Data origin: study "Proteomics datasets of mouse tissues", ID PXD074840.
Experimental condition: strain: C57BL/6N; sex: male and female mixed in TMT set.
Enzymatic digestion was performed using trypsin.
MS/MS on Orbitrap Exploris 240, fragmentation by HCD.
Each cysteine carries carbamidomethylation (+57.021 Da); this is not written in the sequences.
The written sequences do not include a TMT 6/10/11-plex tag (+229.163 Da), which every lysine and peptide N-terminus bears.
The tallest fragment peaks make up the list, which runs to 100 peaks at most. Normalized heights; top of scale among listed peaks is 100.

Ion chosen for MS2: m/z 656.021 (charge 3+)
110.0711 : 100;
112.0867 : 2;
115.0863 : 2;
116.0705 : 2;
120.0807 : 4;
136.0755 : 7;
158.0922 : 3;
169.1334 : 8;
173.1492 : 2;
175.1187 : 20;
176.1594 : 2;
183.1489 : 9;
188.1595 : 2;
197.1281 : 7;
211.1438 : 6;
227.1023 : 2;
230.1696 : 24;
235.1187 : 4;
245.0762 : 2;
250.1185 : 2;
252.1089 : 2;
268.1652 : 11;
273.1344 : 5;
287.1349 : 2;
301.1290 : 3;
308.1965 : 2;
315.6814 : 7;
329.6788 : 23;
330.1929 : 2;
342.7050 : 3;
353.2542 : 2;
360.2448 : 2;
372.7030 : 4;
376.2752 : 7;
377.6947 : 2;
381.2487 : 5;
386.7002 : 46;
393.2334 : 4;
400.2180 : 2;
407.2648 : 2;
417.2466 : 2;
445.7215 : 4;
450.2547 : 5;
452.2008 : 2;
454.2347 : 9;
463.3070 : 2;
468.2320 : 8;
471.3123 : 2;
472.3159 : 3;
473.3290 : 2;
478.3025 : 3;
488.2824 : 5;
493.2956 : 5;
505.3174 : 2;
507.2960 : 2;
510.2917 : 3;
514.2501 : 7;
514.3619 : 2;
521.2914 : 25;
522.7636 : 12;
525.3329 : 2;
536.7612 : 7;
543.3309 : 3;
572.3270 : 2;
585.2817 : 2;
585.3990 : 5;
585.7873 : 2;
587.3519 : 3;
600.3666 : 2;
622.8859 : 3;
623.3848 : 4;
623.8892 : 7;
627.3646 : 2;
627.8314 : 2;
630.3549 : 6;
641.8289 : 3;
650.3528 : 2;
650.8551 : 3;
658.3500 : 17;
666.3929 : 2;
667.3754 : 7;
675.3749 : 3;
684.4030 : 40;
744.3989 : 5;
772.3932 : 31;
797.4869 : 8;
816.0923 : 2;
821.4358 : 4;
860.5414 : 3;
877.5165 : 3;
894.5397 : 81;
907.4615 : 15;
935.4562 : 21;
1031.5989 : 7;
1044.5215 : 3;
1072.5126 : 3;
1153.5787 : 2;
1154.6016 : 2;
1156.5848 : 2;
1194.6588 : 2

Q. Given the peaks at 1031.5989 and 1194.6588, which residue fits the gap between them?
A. Peak-to-peak difference 163.0599; matches tyrosine (Y), residue mass 163.0633.

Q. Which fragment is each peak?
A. {"imm(H)": 110.07, "imm(R-NH3)": 112.09, "imm(Y)": 136.08, "y1-NH3+": 158.09, "int(PV-CO)": 169.13, "y1+": 175.12, "int(PL-CO)": 183.15, "int(PV)": 197.13, "int(PL)": 211.14, "intact tag": 230.17, "int(HP)": 235.12, "int(HN)": 252.11, "int(PVA)": 268.17, "int(YH-CO)": 273.13, "y2-NH3+": 287.13, "int(YH)": 301.13, "int(PLP)": 308.20, "b4++": 329.68, "y6++": 342.71, "b5-H2O++": 377.69, "int(LPVA)": 381.25, "b5++": 386.70, "b1+": 393.23, "y3-NH3+": 400.22, "int(PLPV)": 407.26, "y3+": 417.25, "b2+": 450.25, "b6++": 468.23, "int(PLPVA)": 478.30, "y4+": 488.28, "a3+": 493.30, "y9-H2O++": 507.30, "int(PVALE)": 510.29, "b3+": 521.29, "b7++": 536.76, "b8++": 585.28, "b8++ iso1": 585.79, "y5+": 587.35, "a4+": 630.35, "b9++": 641.83, "b4+": 658.35, "y6-H2O+": 666.39, "y6-NH3+": 667.38, "y6+": 684.40, "a5+": 744.40, "b5+": 772.39, "y7+": 797.49, "y8-NH3+": 877.52, "y8+": 894.54, "a6+": 907.46, "b6+": 935.46, "y9+": 1031.60, "a7+": 1044.52, "b7+": 1072.51, "y10+": 1194.66}

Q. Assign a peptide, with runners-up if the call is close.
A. YGAHNYHPLPVALER (prob. 99%)